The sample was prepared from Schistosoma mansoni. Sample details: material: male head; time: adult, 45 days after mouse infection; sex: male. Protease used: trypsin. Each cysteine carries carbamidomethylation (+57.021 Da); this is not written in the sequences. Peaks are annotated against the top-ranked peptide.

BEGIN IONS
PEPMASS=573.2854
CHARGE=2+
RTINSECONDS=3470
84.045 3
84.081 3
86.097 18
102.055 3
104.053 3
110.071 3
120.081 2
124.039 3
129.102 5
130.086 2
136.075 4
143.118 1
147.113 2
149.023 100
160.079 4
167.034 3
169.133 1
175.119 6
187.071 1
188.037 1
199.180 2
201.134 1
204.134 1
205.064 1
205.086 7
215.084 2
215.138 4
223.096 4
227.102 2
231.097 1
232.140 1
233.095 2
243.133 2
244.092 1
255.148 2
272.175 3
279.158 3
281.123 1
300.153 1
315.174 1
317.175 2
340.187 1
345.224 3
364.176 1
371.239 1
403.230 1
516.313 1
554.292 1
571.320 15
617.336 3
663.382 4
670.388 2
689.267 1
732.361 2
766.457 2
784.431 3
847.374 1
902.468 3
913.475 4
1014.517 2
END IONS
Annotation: 86.097 [Imm-L/I], 571.320 [y_5], 175.119 [y_1], 913.475 [y_8], 784.431 [y_7], 345.224 [y_3], 104.053 [Imm-M], 102.055 [Imm-E], 84.045 [Imm-E-H2O], 670.388 [y_6], 215.084 [b_2-H2O], 233.095 [b_2], 1014.517 [y_9], 554.292 [y_5-NH3], 232.140 [y_2], 340.187 [int(PEL)]
Potential peptides:
* MTENVPELGR | 99%
Mods: none
Chemical formula: C47H80N14O17S
Monoisotopic mass: 1144.5547 Da
Error: +1.4 ppm
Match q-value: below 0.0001
Organism: Schistosoma mansoni
Neutral mass: 1144.556 Da
Probably mixed in: LEGLDSQLNR (2+, m/z 572.80): 243.133 [b_2], 300.153 [b_3], 617.336 [y_5], 732.361 [y_6], 902.468 [y_8]